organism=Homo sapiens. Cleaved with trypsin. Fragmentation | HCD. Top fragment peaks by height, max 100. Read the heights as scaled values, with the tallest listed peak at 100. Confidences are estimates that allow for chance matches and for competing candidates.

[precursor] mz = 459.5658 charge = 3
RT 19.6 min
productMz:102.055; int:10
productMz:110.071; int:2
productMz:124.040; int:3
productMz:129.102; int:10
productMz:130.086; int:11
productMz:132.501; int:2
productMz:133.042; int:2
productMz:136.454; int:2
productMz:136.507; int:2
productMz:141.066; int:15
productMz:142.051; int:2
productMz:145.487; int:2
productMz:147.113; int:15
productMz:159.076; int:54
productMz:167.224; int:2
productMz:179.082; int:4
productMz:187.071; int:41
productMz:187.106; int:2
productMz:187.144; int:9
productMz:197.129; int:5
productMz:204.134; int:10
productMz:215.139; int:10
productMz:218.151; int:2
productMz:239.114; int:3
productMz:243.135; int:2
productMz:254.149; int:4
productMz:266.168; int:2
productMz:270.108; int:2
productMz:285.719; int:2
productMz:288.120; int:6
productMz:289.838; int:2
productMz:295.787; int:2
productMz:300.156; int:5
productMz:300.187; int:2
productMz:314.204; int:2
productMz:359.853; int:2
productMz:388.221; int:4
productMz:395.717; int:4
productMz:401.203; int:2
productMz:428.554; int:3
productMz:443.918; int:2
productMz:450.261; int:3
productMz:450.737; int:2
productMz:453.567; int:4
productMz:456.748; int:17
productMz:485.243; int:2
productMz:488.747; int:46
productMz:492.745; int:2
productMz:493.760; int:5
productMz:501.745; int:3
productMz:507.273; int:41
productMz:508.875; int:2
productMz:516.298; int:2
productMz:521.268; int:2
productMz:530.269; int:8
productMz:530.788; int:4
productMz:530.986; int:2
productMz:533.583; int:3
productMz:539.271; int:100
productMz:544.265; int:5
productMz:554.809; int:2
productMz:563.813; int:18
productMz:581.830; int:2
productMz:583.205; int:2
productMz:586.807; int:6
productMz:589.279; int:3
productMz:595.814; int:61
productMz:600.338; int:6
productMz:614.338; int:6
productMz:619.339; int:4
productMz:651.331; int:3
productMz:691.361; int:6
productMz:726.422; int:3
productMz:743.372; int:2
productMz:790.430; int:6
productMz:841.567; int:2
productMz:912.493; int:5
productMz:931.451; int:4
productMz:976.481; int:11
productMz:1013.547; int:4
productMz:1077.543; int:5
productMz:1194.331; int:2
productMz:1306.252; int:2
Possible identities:
* GEITGEVRM(ox)PSGK (confidence 50%)
* GELTGEVRM(ox)PSGK (confidence 50%)
Mass alone cannot separate the I and L versions.
Ion assignments (best match): y1+ = 147.113; y2+ = 204.134; y4+ = 388.221; y6+ = 691.361; y7+ = 790.430; y7++ = 395.717; y9+ = 976.481; y9++ = 488.747; y10+ = 1077.543; y10++ = 539.271; y10+++ = 359.853; y11++ = 595.814; b2+ = 187.071; b3+ = 300.156; b4+ = 401.203; y1-H2O+ = 129.102; y1-NH3+ = 130.086; y2-NH3+ = 187.106; y7-CH4SO+ = 726.422; y9-CH4SO+ = 912.493; y9-CH4SO++ = 456.748; y10-CH4SO++ = 507.273; y10-H2O++ = 530.269; y11-CH4SO++ = 563.813; y11-H2O++ = 586.807; y12-H2O++ = 651.331; a2+ = 159.076; p-H2O+++ = 453.567; int. IT-CO = 187.144; int. IT-H2O = 197.129; int. IT = 215.139; int. EI = 243.135; int. TGE-H2O = 270.108; int. TGE = 288.120; Imm-E = 102.055